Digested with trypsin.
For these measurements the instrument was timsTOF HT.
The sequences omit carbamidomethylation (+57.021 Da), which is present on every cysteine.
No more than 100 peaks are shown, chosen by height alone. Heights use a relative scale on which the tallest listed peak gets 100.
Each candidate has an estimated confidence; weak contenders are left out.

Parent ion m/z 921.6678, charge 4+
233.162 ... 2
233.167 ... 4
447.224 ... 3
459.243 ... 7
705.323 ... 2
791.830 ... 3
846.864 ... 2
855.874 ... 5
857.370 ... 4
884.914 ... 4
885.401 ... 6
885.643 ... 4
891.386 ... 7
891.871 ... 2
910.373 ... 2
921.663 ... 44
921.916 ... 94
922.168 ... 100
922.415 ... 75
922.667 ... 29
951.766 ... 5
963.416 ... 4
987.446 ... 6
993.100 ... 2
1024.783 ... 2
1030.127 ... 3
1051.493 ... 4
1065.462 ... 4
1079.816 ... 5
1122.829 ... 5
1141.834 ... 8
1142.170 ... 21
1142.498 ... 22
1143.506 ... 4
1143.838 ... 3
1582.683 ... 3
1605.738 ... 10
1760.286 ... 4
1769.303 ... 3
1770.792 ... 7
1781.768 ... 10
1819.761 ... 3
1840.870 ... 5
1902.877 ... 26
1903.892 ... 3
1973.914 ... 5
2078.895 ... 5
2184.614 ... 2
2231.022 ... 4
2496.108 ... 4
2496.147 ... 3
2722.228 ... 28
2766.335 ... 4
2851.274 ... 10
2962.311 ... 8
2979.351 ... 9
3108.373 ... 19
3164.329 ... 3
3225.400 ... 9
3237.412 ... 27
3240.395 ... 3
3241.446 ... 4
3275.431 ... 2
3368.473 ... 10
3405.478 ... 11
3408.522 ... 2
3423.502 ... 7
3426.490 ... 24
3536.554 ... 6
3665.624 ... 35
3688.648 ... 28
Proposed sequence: FLGEEEQEPEHQEGAAPAEPTDSEHLTEHPTLE
Certainty: 99%
Elemental formula: C157H231N41O62
Mass error: +6.4 ppm
Share of listed intensity explained: 74%
Cleavages seen: 16 of 32
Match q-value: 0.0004
Protein match: Virion protein (A0A6M4B745)
Position in protein: 234-266
Observed mass: 3682.642 Da
Peptide ends: one end was not made by the enzyme
Order taken from the database: F1-G3, P9-E10, H11-Q12, G14-A15, P17-E19, P20-E28, P30-T31
Ion assignments:
a2: 233.167
b4: 447.224
y4: 459.243
b6: 705.323
b13++: 791.830
b15-H2O++: 846.864
b15++: 855.874
b16++: 891.386
precursor++++: 921.663
precursor++++ iso1: 921.916
precursor++++ iso2: 922.168
precursor++++ iso3: 922.415
y18++: 987.446
b28+++: 1030.127
y20++: 1051.493
y29+++: 1079.816
y30+++: 1122.829
b31+++: 1141.834
b31+++ iso1: 1142.170
b31+++ iso2: 1142.498
b13: 1582.683
y14: 1605.738
b32-NH3++: 1760.286
b16: 1781.768
y17: 1902.877
y17 iso1: 1903.892
y18: 1973.914
b19: 2078.895
y21: 2231.022
y23: 2496.108
y25: 2722.228
y26: 2851.274
y27-NH3: 2962.311
y27: 2979.351
y28: 3108.373
b29: 3225.400
y29: 3237.412
b31-H2O: 3405.478
b31: 3423.502
b32: 3536.554